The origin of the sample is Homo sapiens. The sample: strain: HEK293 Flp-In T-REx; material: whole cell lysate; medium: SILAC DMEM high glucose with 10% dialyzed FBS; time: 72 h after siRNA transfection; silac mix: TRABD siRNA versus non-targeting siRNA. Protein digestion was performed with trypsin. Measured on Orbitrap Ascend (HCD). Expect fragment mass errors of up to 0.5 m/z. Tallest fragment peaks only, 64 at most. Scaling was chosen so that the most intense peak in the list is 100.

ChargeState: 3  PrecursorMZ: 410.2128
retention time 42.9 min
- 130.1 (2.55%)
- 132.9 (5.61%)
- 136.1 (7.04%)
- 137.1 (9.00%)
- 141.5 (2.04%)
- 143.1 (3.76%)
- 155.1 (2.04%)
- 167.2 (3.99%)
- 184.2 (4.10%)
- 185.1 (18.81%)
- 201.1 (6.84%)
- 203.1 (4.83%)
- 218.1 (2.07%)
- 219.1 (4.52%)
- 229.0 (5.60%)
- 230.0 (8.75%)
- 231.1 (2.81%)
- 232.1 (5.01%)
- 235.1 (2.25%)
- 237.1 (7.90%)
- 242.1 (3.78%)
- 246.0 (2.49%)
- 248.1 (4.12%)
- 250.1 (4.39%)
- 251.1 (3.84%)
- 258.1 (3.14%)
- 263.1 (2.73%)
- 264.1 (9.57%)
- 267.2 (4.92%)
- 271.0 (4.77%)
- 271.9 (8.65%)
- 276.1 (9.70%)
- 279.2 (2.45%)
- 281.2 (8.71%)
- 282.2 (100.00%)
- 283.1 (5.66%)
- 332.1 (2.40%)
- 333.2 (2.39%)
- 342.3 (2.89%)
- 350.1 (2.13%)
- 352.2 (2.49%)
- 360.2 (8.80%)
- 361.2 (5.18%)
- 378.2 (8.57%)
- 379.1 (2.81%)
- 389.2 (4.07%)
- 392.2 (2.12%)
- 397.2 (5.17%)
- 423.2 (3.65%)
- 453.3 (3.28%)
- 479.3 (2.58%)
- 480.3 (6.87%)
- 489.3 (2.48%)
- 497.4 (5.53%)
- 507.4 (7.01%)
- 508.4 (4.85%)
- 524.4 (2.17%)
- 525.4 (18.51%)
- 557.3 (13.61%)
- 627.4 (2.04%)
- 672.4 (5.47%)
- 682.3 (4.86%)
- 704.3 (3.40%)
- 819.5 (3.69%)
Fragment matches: 185.1: y1 +R(+10.01), 282.2: y2 +P, 397.2: y3 +D, 557.3: y4 +C(+57.02), 279.2: y4^2, 704.3: y5 +F, 250.1: b2 +K(+8.01)L, 378.2: b3 +Q, 525.4: b4 +F, 672.4: b5 +F, 167.2: y1-18, 264.1: y2-18, 360.2: b3-18, 507.4: b4-18
Suggested sequence: K(+8.01)LQFFC(+57.02)DPR(+10.01)
Assignment confidence: confident, 99%
Calculated mass: 1227.6189 Da
Precursor mass error: -1.9 ppm
Intensity explained: 49%
Bonds covered: 7 of 8
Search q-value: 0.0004
Organism: Homo sapiens
Observed mass: 1227.617 Da